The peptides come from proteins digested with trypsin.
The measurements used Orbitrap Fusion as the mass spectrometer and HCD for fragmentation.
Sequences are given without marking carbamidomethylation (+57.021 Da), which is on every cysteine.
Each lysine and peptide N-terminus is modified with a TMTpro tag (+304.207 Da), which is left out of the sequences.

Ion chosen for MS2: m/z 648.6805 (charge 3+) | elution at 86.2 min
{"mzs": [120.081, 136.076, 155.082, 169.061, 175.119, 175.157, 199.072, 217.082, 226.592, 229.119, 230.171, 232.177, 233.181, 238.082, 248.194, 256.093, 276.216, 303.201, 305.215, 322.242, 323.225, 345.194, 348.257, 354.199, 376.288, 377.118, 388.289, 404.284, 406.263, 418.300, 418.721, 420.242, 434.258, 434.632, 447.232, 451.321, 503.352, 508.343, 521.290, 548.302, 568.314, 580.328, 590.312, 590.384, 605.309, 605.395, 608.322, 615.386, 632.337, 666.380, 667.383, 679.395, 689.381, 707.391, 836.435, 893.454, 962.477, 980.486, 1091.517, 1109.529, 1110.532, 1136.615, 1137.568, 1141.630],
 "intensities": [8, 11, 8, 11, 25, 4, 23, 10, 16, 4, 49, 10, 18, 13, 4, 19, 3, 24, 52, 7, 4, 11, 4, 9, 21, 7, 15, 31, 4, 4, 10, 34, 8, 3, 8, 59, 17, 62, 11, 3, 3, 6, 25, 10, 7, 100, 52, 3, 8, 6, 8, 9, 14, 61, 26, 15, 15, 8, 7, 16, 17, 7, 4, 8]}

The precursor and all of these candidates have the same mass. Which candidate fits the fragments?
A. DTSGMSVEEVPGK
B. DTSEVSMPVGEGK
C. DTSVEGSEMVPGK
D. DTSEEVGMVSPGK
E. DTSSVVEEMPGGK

Candidate C. Matched b and y ion counts: 7 for A, 6 for B, 12 for C, 7 for D and 5 for E.

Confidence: secure, 99%
Fragment assignments: 451.321 is y1 | 508.343 is y2 | 605.395 is y3 | 303.201 is y3++ | 420.242 is b1 | 521.290 is b2 | 608.322 is b3 | 707.391 is b4 | 836.435 is b5 | 893.454 is b6 | 980.486 is b7 | 1109.529 is b8 | 590.312 is b3-H2O | 689.381 is b4-H2O | 962.477 is b7-H2O | 1091.517 is b8-H2O | 580.328 is a3 | 679.395 is a4 | 155.082 is int PG | 199.072 is int SE-H2O | 217.082 is int SE | 229.119 is int VE | 305.215 is whole tag | 1110.532 is b8 iso1